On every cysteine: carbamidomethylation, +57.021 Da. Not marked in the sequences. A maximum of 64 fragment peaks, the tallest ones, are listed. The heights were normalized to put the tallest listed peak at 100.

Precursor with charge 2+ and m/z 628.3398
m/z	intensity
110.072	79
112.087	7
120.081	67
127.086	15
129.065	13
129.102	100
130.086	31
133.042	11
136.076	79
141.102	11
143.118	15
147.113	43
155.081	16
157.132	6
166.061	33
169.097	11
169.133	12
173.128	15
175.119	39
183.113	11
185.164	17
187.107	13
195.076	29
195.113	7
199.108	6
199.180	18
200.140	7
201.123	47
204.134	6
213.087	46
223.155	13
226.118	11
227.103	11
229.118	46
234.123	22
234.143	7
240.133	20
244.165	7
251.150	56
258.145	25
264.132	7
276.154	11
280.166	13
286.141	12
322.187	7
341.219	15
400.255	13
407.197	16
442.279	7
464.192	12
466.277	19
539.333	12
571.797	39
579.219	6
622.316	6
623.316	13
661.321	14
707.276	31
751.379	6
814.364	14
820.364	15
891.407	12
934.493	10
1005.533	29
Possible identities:
  IHAETALLMEK	0.99
Modifications: none
Chemical formula: C55H94N14O17S
Intensity explained: 34%
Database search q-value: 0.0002
Source protein: Ubiquitin carboxyl-terminal hydrolase 8 (USP8, P40818)
Protein's organism: Homo sapiens
Neutral mass: 1254.665 Da
What each peak is:
129.102 y1-H2O
110.072 imm(H)
251.150 b2
147.113 y1
571.797 y10 2+
130.086 y1-NH3
1005.533 y9
258.145 y2-H2O
407.197 y3
223.155 a2
623.316 b6
276.154 y2
934.493 y8
322.187 b3

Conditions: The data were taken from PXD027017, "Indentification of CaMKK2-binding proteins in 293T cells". Taxon: Homo sapiens. The sample: strain: HEK293T; material: cells; genotype: Flag empty vector; treatment: pull-down control (Flag empty vector); extract: anti-Flag immunoprecipitate. Proteolytic enzyme: trypsin. Instrument = Q Exactive; fragmentation = HCD.